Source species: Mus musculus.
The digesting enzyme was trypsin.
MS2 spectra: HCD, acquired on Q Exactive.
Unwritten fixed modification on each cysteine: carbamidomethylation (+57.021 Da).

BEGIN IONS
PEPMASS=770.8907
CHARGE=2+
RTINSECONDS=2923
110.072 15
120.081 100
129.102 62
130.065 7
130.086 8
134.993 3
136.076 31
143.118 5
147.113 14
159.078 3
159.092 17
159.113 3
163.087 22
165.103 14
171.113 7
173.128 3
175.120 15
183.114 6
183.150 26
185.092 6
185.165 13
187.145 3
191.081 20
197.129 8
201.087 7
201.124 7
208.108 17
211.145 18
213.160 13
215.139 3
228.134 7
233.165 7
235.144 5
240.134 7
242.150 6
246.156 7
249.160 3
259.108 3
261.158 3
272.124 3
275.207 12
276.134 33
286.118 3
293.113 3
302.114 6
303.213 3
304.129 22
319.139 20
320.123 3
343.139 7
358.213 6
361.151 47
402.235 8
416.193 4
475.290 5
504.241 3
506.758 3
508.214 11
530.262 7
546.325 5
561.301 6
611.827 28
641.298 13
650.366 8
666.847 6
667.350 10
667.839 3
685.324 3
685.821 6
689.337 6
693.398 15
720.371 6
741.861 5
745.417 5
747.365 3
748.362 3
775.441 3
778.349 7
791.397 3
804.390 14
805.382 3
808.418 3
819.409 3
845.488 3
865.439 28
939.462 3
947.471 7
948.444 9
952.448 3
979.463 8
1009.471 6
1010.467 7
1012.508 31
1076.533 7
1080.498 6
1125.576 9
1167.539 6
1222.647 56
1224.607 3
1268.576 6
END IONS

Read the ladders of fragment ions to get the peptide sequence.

For precursor m/z 770.8907 and charge 2+: neutral mass 1539.767 Da.

From a start of water plus a proton (19.018), the y ions read from the C-terminal end:
y1 147.113: +128.095 = K
y2 275.207: +128.094 = K
y4 475.290: +200.083 = perhaps A + E (order unknown)
y5 546.325: +71.035 = A
y6 693.398: +147.073 = F
y7 808.418: +115.020 = D
y8 865.439: +57.021 = G
y9 1012.508: +147.069 = F
y11 1222.647: +210.139 = perhaps L/I + P (order unknown)
Gap between the last y ion and the whole peptide (MH+): 318.13 = a stretch that the mass alone does not identify

b ions read from the N-terminal end; the starting point is a proton (1.007):
b1 191.081: +190.074 = F with the terminal +43.01
b2 319.139: +128.058 = Q
b3 416.193: +97.054 = P

Between the cleavages of b 416.193 and y 1012.508, by the precursor mass: 113.08 = L/I

That gives (carb)-FQPLFGDFA{200.083}KK; these steps do not settle the rest. Mass does not tell L from I, so L stands for either.

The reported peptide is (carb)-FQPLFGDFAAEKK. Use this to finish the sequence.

200.083 Da is AE, whose residues add up to 200.080.
The peptide's calculated mass is 1539.772 Da.

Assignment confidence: fairly confident, 85%
Assigned peaks: 120.081 F immonium, 129.102 y1-H2O, 130.086 y1-NH3, 147.113 y1, 163.087 a1, 191.081 b1, 272.124 int AAE, 275.207 y2, 302.114 b2-NH3, 319.139 b2, 320.123 int FGD, 358.213 int PLF, 416.193 b3, 475.290 y4, 506.758 y9(2+), 530.262 int PLFGD, 546.325 y5, 611.827 y11(2+), 666.847 y12-H2O(2+), 667.350 y12-NH3(2+), 693.398 y6, 791.397 y7-NH3, 808.418 y7, 865.439 y8, 1012.508 y9, 1222.647 y11